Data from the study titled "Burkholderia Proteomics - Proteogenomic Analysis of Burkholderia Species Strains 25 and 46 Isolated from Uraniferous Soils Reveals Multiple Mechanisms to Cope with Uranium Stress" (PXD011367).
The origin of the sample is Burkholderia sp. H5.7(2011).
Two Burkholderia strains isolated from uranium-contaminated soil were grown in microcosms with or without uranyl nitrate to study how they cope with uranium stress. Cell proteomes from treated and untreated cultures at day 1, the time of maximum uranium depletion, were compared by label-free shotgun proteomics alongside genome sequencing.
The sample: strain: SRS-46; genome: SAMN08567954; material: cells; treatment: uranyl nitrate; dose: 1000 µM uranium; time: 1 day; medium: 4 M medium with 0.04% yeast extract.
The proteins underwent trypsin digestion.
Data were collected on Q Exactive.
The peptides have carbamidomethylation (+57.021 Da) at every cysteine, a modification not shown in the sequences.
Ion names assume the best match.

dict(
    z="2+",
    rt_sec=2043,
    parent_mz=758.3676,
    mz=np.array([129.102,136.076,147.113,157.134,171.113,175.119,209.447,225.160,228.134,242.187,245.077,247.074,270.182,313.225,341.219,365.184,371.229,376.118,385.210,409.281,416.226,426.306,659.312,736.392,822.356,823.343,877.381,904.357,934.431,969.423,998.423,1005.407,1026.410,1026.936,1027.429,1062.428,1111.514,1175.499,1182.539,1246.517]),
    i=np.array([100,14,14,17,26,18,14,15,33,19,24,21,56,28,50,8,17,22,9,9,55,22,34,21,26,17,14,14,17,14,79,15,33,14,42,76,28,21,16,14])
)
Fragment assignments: 129.102 y1-H2O, 136.076 imm. Y, 147.113 y1, 171.113 b2, 228.134 internal GVA, 242.187 a3, 270.182 b3, 313.225 a4, 341.219 b4, 365.184 y3, 904.357 y7, 998.423 y9-CH4SO, 1005.407 y8, 1062.428 y9, 1111.514 y10-CH4SO, 1175.499 y10
Candidate peptides:
1. LGVALGTNYM[Oxidation]DM[Oxidation]AK (confidence 0.99)
Modifications: oxidation on M10 and oxidation on M12; Formula: C64H106N16O22S2; Calculated monoisotopic mass: 1514.7109 Da; Explained intensity: 53%; Bond coverage: 8 of 13; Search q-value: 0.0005; Precursor neutral mass: 1514.721 Da